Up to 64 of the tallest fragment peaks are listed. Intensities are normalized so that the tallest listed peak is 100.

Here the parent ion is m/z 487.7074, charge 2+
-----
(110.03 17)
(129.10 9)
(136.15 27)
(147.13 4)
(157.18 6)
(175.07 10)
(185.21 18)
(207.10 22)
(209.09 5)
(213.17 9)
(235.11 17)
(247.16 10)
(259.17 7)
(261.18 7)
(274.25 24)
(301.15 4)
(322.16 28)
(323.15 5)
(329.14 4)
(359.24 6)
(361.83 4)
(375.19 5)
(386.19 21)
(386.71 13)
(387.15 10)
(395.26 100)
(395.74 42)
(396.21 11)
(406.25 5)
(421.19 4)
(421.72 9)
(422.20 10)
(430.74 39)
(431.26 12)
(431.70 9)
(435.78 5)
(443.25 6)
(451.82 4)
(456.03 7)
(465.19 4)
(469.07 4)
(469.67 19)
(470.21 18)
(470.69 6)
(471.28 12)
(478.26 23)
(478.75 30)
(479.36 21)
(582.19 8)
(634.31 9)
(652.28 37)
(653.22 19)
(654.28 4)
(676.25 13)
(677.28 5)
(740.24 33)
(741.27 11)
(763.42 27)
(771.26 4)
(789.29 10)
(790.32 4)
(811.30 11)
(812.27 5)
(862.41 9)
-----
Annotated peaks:
- y_1-H2O, 129.10
- y_1, 147.13
- a_2, 207.10
- b_2, 235.11
- b_3, 322.16
- b_4-H2O, 375.19
- y_7++, 406.25
- y_3, 422.20
- precursor-H2O++, 478.75
- y_4, 582.19
- y_6, 740.24
- y_6 isotope, 741.27
- y_7, 811.30
- y_7 isotope, 812.27
Likeliest peptide: YASAC[+57.0215]QM[+15.9949]K
Reliability: almost certain
Mods: carbamidomethylation on C5 and oxidation on M7
Formula: C39H63N11O14S2
Calculated mass: 973.3997 Da
Error: +0.5 ppm
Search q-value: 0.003
Protein match: Cation-independent mannose-6-phosphate receptor (Igf2r, Q07113)
Location: 819-826
Observed mass: 973.400 Da

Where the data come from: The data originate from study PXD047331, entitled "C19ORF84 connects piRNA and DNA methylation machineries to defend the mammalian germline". Sampled organism(s): Mus musculus. Digested with trypsin. Instrument and fragmentation method: Orbitrap Fusion Lumos, HCD. Fragment masses are of low resolution, good to about 0.5 m/z.